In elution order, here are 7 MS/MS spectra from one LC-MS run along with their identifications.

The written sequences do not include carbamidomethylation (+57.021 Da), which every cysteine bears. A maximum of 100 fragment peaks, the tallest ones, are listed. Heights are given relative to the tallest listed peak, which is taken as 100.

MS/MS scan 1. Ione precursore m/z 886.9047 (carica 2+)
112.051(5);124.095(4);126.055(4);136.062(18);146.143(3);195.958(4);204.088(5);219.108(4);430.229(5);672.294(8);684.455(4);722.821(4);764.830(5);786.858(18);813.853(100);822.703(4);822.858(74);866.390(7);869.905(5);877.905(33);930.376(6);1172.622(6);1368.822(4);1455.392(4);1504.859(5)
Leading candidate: AEGEREEEGRAEAPDK (90%)
Modifications: none
Fragment ions: 813.853 b15(2+) | 877.905 prec-H2O(2+) | 786.858 y14(2+) | 672.294 b6 | 930.376 b8 | 430.229 y4

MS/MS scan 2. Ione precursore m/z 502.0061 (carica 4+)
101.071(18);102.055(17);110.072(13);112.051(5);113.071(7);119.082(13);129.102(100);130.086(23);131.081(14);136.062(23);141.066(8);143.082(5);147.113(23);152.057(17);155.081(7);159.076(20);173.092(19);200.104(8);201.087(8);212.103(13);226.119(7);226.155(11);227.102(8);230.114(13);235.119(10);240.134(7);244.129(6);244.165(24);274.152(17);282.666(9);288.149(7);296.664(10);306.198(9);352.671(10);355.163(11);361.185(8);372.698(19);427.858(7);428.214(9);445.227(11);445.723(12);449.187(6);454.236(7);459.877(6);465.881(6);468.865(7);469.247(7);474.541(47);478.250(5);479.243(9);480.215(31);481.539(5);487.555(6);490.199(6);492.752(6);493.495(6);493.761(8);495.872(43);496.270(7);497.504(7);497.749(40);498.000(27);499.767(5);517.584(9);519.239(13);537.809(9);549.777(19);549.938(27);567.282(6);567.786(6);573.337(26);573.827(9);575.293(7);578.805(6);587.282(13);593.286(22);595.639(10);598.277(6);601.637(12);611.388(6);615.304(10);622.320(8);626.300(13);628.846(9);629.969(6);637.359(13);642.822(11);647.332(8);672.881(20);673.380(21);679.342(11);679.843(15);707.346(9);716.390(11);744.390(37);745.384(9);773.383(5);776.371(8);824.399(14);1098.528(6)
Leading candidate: KTQPHEVSPEQPKDQEK (99%)
Modifications: none
Fragment ions: 129.102 y1-H2O | 497.749 prec-NH3(4+) | 744.390 y6 | 549.938 y14(3+) | 498.000 prec-NH3(4+) iso1 | 147.113 y1 | 130.086 y1-NH3 | 593.286 y10(2+) | 372.698 y6(2+) | 549.777 y9(2+) | 101.071 Q immonium | 102.055 E immonium | 274.152 b7(3+) | 679.843 b12(2+) | 824.399 y14(2+) | 110.072 H immonium | 626.300 y16(3+) | 519.239 y4 | 445.723 b8-NH3(2+) | 642.822 y11(2+) | 445.227 b8-H2O(2+) | 355.163 internal-PEQ | 352.671 b6-NH3(2+) | 296.664 b5(2+) | 428.214 y7-NH3(2+) | 707.346 y12(2+) | 517.584 y13(3+) | 493.761 b9-H2O(2+) | 361.185 b6(2+) | 647.332 y5 | 497.504 prec-H2O(4+) | 575.293 b5-NH3 | 288.149 b5-NH3(2+) | 454.236 b8(2+) | 1098.528 y9 | 567.786 b10(2+) iso1 | 567.282 b10(2+)

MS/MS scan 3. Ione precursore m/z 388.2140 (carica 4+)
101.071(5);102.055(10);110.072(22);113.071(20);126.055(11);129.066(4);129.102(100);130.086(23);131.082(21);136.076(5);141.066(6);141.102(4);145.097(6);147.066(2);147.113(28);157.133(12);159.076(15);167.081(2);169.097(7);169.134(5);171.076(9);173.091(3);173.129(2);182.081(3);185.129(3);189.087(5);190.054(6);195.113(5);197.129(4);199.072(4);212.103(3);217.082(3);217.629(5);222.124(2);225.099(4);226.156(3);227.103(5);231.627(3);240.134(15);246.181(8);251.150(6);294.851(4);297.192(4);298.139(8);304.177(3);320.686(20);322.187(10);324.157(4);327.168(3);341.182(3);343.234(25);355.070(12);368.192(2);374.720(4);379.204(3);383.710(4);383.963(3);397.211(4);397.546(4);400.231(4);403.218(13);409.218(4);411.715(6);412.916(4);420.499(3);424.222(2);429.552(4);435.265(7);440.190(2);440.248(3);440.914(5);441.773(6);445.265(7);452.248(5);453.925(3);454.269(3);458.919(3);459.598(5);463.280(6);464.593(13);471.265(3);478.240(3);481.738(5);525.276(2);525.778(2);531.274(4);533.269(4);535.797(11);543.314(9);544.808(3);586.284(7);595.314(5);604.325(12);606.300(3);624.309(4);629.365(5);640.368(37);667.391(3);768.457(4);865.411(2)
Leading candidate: GTALHSSQKPAEPVK (99%)
Modifications: none
Fragment ions: 129.102 y1-H2O | 640.368 y6 | 147.113 y1 | 343.234 y3 | 130.086 y1-NH3 | 110.072 H immonium | 131.082 a2 | 320.686 y6(2+) | 159.076 b2 | 464.593 y13(3+) | 403.218 y11(3+) | 604.325 y11(2+) | 535.797 y10(2+) | 102.055 E immonium | 322.187 internal-ALH | 543.314 y5 | 298.139 internal-PAE | 246.181 y2 | 141.066 b2-H2O | 440.914 y12(3+) | 101.071 Q immonium | 595.314 y11-H2O(2+) | 531.274 b11-NH3(2+) | 383.710 prec-H2O(4+) | 409.218 internal-ALHS | 768.457 y7 | 297.192 internal-KPA | 397.211 internal-AEPV | 212.103 b3-H2O | 454.269 y4-H2O | 440.248 y8-NH3(2+) | 383.963 prec-H2O(4+) iso1 | 231.627 b5-H2O(2+) | 440.190 internal-HSSQ

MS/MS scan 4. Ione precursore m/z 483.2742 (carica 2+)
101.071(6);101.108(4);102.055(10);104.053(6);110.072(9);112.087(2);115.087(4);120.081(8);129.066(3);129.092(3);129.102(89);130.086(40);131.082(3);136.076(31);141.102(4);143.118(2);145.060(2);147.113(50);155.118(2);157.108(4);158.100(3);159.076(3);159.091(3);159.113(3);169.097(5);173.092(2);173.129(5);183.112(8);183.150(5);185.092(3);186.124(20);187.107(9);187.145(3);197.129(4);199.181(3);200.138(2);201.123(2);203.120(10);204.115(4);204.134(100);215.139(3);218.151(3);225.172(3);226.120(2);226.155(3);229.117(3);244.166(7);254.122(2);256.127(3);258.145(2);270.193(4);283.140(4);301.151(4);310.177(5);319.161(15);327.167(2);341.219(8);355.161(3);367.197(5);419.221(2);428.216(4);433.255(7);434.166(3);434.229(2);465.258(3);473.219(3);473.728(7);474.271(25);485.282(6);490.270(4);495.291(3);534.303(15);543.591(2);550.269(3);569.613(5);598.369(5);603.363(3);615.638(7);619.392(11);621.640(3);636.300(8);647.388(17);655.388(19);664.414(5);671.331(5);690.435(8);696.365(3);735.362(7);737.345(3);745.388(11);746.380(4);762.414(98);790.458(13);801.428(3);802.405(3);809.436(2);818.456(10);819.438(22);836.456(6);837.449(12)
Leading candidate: RLYTLDGK (99%)
Modifications: none
Fragment ions: 204.134 y2 | 762.414 b6 | 129.102 y1-H2O | 147.113 y1 | 130.086 y1-NH3 | 136.076 Y immonium | 474.271 prec-H2O(2+) | 819.438 b7 | 186.124 y2-H2O | 647.388 b5 | 319.161 y3 | 534.303 b4 | 619.392 a5 | 745.388 b6-NH3 | 187.107 y2-NH3 | 433.255 b3 | 101.108 K immonium | 197.129 internal-TL-H2O | 301.151 y3-H2O | 270.193 b2 | 802.405 b7-NH3 | 229.117 internal-LD | 187.145 internal-TL-CO | 801.428 b7-H2O | 215.139 internal-TL | 201.123 internal-LD-CO | 112.087 R-NH3 immonium | 258.145 y5-H2O(2+) | 809.436 y7

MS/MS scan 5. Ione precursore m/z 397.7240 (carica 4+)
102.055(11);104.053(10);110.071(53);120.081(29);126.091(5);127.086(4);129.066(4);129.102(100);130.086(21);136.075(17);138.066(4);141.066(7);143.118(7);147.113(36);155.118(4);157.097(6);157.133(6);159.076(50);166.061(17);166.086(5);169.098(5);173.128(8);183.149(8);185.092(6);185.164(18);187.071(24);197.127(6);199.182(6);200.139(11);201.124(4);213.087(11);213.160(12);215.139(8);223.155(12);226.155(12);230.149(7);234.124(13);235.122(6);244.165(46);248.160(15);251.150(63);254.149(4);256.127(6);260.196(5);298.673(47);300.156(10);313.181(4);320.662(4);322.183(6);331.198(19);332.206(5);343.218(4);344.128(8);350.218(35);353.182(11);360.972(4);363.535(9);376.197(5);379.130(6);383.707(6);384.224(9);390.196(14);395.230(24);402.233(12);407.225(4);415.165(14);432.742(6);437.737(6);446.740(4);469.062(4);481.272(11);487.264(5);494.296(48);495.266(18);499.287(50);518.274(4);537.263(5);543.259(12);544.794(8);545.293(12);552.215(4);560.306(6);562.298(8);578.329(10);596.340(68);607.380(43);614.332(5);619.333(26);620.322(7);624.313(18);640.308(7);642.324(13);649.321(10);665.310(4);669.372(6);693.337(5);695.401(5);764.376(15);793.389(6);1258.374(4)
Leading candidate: VLHPDMAKVPPASPK isolated at M+1 (90%)
Modifications: none
Fragment ions: 129.102 y1-H2O | 596.340 y6 | 110.071 H immonium | 499.287 y5 | 298.673 y6(2+) | 244.165 y2 | 147.113 y1 | 350.218 b3 | 619.333 y12(2+) | 130.086 y1-NH3 | 331.198 y3 | 185.164 a2 | 764.376 b7 | 415.165 internal-PDMA | 642.324 internal-PDMAKV | 545.293 b10(2+) iso1 | 226.155 y2-H2O | 402.233 y4 | 543.259 internal-PDMAK | 213.160 b2 | 481.272 y5-H2O | 353.182 internal-PPAS | 578.329 y6-H2O | 104.053 M immonium | 384.224 y4-H2O | 363.535 b10(3+) | 344.128 internal-PDM | 562.298 b5 | 544.794 b10(2+) | 256.127 internal-PAS | 157.097 y3-H2O(2+) | 437.737 b8-H2O(2+) | 693.337 b6 | 487.264 b9-H2O(2+) | 332.206 b3-H2O | 446.740 b8(2+)

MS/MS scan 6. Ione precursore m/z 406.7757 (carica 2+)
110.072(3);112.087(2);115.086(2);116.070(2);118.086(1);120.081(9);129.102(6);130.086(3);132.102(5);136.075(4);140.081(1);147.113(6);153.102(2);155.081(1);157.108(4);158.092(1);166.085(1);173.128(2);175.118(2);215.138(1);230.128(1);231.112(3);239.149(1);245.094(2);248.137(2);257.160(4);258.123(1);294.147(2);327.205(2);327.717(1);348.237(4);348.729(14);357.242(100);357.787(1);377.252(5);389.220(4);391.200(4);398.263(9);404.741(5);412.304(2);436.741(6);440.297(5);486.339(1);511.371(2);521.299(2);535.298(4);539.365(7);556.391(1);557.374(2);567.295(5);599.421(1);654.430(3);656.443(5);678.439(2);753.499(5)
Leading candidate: RGLLVRV (90%)
Modifications: none
Fragment ions: 398.263 prec-NH3(2+) | 539.365 b5 | 440.297 b4 | 656.443 y6 | 348.237 b6(2+) | 257.160 y2-NH3 | 511.371 a5 | 112.087 R-NH3 immonium | 678.439 b6-NH3 | 412.304 a4 | 118.086 y1 | 599.421 y5 | 486.339 y4

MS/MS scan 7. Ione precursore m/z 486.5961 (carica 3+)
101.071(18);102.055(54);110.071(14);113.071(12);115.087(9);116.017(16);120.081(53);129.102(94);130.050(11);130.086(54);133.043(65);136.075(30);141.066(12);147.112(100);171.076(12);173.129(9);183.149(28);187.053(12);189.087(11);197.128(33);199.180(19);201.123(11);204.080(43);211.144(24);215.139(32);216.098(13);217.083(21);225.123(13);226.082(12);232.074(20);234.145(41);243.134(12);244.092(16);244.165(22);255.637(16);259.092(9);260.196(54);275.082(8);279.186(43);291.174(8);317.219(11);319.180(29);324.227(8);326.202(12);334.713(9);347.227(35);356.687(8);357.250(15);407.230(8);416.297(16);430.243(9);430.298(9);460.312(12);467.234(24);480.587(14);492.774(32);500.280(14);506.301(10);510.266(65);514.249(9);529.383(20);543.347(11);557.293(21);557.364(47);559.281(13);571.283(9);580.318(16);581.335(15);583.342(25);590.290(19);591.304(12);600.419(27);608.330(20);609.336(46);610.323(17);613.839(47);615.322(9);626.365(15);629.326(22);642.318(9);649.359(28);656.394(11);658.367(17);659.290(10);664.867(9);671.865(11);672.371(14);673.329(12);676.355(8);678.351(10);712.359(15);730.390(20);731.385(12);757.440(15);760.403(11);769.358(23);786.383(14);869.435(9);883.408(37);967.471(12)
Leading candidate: ELERVCNPIISK (99%)
Modifications: only the fixed ones
Fragment ions: 147.112 y1 | 129.102 y1-H2O | 133.043 C(cam) immonium | 510.266 b4-H2O | 102.055 a1 | 130.086 y1-NH3 | 557.364 y5 | 609.336 b5-H2O | 279.186 y5(2+) | 234.145 y2 | 883.408 b7-H2O | 347.227 y3 | 215.139 a2 | 769.358 b6-H2O | 608.330 y10(2+) | 610.323 b5-NH3 | 255.637 b4-H2O(2+) | 480.587 prec-H2O(3+) | 225.123 b2-H2O | 243.134 b2 | 460.312 y4 | 664.867 y11(2+) | 324.227 internal-PII

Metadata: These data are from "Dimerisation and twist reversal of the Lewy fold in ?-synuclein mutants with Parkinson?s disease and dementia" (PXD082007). Sample from Homo sapiens. Sample conditions: material: brain; extract: sarkosyl-insoluble fraction; method: label-free LC-MS/MS, Q Exactive Plus. The proteins underwent trypsin digestion. MS/MS fragmentation: HCD.